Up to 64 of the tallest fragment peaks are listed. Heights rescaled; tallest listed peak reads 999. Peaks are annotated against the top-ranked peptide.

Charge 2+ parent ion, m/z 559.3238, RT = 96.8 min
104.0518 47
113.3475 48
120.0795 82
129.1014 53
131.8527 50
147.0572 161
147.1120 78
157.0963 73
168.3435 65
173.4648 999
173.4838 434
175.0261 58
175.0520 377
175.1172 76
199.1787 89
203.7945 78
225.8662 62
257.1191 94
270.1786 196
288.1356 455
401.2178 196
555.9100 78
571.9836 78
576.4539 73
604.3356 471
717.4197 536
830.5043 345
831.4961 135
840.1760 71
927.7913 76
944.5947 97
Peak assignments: y6 = 717.4197; y5 = 604.3356; b2 = 288.1356; b1 = 175.0520; y7 = 830.5043; b3 = 401.2178; a1 = 147.0572; y1 = 175.1172; immonium M = 104.0518
Peptide call: (carb)-MLLITQVTR, fairly confident
Theoretical neutral mass: 1116.6325 Da
Precursor error: +0.5 ppm
Explained intensity: 46%
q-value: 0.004
Order not shown by the fragments: T5-T8

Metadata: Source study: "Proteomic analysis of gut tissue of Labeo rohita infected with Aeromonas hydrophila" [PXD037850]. Species of origin: Labeo rohita. Sample conditions: material: intestine tissue; treatment: vehicle (PBS injection); time: 48 hours post infection. Cleavage enzyme: trypsin. The peptide ions were fragmented by HCD; the mass spectrometer was Orbitrap Fusion.